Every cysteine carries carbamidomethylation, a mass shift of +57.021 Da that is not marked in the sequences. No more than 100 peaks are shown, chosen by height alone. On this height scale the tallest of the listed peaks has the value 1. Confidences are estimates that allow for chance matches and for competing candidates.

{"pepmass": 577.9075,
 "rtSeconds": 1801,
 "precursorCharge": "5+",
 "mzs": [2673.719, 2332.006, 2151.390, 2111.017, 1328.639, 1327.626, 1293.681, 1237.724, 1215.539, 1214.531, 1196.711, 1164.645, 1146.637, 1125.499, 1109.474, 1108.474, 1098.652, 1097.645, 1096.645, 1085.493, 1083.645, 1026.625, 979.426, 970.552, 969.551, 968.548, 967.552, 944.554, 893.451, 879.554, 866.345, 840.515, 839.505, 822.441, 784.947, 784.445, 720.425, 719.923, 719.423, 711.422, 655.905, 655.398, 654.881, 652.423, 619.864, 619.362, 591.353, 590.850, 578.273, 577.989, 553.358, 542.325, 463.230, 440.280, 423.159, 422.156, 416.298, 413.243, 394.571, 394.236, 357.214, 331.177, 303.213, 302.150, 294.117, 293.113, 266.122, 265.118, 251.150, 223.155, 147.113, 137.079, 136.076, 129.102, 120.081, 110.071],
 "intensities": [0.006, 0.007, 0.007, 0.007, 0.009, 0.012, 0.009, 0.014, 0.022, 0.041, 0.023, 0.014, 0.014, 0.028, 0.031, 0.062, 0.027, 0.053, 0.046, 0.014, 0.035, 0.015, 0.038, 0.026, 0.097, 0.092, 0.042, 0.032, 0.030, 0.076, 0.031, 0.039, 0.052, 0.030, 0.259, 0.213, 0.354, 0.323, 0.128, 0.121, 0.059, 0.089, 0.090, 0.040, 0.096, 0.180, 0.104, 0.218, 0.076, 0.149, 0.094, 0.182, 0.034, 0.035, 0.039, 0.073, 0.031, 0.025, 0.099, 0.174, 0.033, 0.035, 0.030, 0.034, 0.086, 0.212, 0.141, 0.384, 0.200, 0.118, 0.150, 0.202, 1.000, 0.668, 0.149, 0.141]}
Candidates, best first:
  HLPDNECIEKVEIAGPGFINVHLRK, 0.99
Formula: C128H205N37O37S | Calculated monoisotopic mass: 2884.5018 Da | Share of listed intensity explained: 42% | Backbone bonds with an ion: 17 of 24 | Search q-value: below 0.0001 | Protein: Arginine--tRNA ligase, cytoplasmic (RARS1, P54136) | Organism: Homo sapiens | Observed mass: 2884.501 Da
Fragment matches: 110.071 imm. H, 120.081 imm. F, 129.102 y1-H2O, 147.113 y1, 223.155 a2, 251.150 b2, 302.150 internal-PGF, 303.213 y2, 357.214 internal-EKV, 394.236 y10+++, 394.571 y10+++ M+1, 413.243 y11+++, 416.298 y3, 440.280 y7++, 463.230 b4, 542.325 y9++, 553.358 y4, 590.850 y10++, 591.353 y10++ M+1, 619.362 y11++, 619.864 y11++ M+1, 652.423 y5, 654.881 y12++, 711.422 y13++, 866.345 b7, 879.554 y7, 979.426 b8, 1026.625 y8, 1083.645 y9, 1108.474 b9, 1109.474 b9 M+1, 1237.724 y11

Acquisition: The origin of the sample is Homo sapiens. The study asks how cells balance plasma membrane budding and late endosome fusion in extracellular vesicle release, following up a CRISPRa screen that identified MARCKSL1 as a regulator of CD63 surface display. These runs are gel bands from TurboID proximity biotinylation pull-downs used to find MARCKSL1 interaction partners in human cells. The protease used was trypsin. Fragmentation | HCD.